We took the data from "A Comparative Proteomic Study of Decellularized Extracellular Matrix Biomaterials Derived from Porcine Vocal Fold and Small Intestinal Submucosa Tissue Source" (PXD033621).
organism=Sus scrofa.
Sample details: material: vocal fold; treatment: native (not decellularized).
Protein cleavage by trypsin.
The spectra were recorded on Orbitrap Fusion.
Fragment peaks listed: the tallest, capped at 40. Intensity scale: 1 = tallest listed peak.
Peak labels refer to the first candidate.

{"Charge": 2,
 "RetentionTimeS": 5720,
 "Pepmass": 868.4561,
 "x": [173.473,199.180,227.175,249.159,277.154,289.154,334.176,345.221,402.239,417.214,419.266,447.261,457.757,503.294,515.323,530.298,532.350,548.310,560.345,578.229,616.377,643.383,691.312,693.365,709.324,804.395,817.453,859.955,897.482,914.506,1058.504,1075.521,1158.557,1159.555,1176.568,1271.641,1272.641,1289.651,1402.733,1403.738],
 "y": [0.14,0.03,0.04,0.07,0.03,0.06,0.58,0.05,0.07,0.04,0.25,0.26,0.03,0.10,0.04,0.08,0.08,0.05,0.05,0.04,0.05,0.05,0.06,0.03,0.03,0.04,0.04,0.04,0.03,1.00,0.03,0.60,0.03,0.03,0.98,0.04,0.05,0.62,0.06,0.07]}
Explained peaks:
- y_3 +GLR, 345.221
- y_5 +GT, 503.294
- y_6 +L, 616.377
- y_8 +SN, 817.453
- y_9 +P, 914.506
- y_9^2, 457.757
- y_10 +C(+58.01), 1075.521
- y_11 +T, 1176.568
- y_12 +L, 1289.651
- y_13 +I, 1402.733
- b_3 +LGY, 334.176
- b_4 +I, 447.261
- b_5 +L, 560.345
- y_9-NH3, 897.482
- y_11-H2O, 1158.557
- y_12-H2O, 1271.641
- y_13-NH3^2, 693.365
- b_6-H2O, 643.383
- b_7-H2O, 804.395
- b_12-H2O, 1272.641
- a_4, 419.266
- a_5, 532.350
- int. IL-CO, 199.180
- int. IL, 227.175
- int. YI-CO, 249.159
- int. YI, 277.154
- y_11-H2O isotope, 1159.555
- y_13 isotope, 1403.738
Best hit: LGYILTC(+58.01)PSNLGTGLR (confidence 0.99)
Molecular formula: C76H126N20O24S; Calculated mass: 1734.8975 Da; Precursor mass error: +0.1 ppm; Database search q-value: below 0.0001; Stretches of unproven order: L1-Y3, S9-N10, G12-T13, G14-R16